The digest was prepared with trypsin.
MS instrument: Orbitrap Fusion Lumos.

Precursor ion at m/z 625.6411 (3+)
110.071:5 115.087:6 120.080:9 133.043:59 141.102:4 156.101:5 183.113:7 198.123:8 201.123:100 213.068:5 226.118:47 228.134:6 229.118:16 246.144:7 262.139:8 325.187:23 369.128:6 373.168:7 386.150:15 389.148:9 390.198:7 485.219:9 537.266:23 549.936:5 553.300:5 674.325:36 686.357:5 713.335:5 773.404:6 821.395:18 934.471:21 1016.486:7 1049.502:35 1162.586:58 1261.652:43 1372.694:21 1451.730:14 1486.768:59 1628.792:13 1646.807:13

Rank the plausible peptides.
DIC[Carbamidomethyl]PQVLDLFHFQDK
Probability correct: 0.99

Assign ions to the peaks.
262.139 → y2+
390.198 → y3+
537.266 → y4+
674.325 → y5+
821.395 → y6+
934.471 → y7+
1049.502 → y8+
1162.586 → y9+
1261.652 → y10+
1486.768 → y12+
1646.807 → y13+
229.118 → b2+
389.148 → b3+
373.168 → y3-NH3+
1372.694 → y11-NH3+
686.357 → y11-H2O++
1628.792 → y13-H2O+
201.123 → a2+
198.123 → int. PQ-CO
226.118 → int. PQ
228.134 → int. QV
325.187 → int. PQV
386.150 → int. C[Carbamidomethyl]PQ
485.219 → int. C[Carbamidomethyl]PQV
553.300 → int. PQVLD
110.071 → immonium H
120.080 → immonium F
133.043 → immonium C(cam)